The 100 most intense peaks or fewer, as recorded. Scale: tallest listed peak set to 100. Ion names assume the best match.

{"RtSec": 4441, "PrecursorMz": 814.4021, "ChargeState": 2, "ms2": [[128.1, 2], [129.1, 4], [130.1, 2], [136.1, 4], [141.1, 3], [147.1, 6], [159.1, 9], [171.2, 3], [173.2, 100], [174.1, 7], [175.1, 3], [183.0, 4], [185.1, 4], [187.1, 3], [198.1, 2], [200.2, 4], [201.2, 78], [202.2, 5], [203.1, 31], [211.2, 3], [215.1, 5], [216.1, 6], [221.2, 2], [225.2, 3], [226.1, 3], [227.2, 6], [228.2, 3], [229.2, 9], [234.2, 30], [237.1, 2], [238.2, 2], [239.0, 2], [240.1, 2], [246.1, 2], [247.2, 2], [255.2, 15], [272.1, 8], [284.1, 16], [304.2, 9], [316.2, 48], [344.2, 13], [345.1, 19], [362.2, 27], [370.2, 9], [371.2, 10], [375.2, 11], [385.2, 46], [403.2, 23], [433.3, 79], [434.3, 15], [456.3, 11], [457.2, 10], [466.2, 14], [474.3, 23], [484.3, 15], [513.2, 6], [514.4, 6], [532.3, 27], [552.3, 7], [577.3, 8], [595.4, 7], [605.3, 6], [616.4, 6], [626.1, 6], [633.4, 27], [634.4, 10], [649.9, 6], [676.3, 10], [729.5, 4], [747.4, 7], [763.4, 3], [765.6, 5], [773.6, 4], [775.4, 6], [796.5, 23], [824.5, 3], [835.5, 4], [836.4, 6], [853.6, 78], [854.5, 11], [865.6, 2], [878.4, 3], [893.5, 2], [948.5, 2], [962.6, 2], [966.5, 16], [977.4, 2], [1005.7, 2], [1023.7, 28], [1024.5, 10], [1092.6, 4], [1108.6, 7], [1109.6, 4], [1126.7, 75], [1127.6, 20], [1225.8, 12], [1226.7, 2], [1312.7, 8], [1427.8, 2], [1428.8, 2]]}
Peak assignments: 147.1 is y1 +K | 234.2 is y2 +S | 362.2 is y3 +Q | 433.3 is y4 +A | 532.3 is y5 +V | 633.4 is y6 +T | 796.5 is y7 +Y | 853.6 is y8 +G | 966.5 is y9 +L | 1023.7 is y10 +G | 1126.7 is y11 +C | 1225.8 is y12 +V | 1312.7 is y13 +S | 1427.8 is y14 +D | 201.2 is b2 +SL | 316.2 is b3 +D | 403.2 is b4 +S | 605.3 is b6 +VC | 775.4 is b8 +GL | 129.1 is y1-H2O | 216.1 is y2-H2O | 344.2 is y3-H2O | 345.1 is y3-NH3 | 616.4 is y6-NH3 | 835.5 is y8-H2O | 836.4 is y8-NH3 | 948.5 is y9-H2O | 1108.6 is y11-H2O | 385.2 is b4-H2O | 977.4 is b10-H2O | 173.2 is a2 | 375.2 is a4 | 474.3 is a5 | 577.3 is a6 | 747.4 is a8 | 136.1 is imm Y | 434.3 is y4 isotope | 634.4 is y6 isotope | 854.5 is y8 isotope | 1024.5 is y10 isotope | 1127.6 is y11 isotope | 1226.7 is y12 isotope | 1428.8 is y14 isotope
Rank 1: SLDSVCGLGYTVAQSK (confidence 99%)
PTMs: none
Theoretical neutral mass: 1626.7923 Da
Mass error: -1.6 ppm
Matched intensity: 74%
Bond coverage: 14 of 15
From protein: Putative peptidase domain-containing protein (FOXG_11712, A0A0J9WR72)
Residues: 190-205
Neutral mass: 1626.790 Da

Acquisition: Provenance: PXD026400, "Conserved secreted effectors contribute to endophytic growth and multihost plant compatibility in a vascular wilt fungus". Organism of origin: Fusarium oxysporum f. sp. lycopersici 4287. Apoplastic fluid or culture filtrate concentrated on 3 kDa cutoff Amicon columns, separated by SDS-PAGE, gel pieces excised and in-gel trypsin digested; LC-MS/MS on LTQ Orbitrap Elite. Experimental condition: strain: 4287; extract: secreted proteins, 3 kDa cutoff concentrate, in-gel trypsin digest. Protein digestion was performed with trypsin. Measured on LTQ Orbitrap Elite. Fragment tolerance: 0.5 m/z.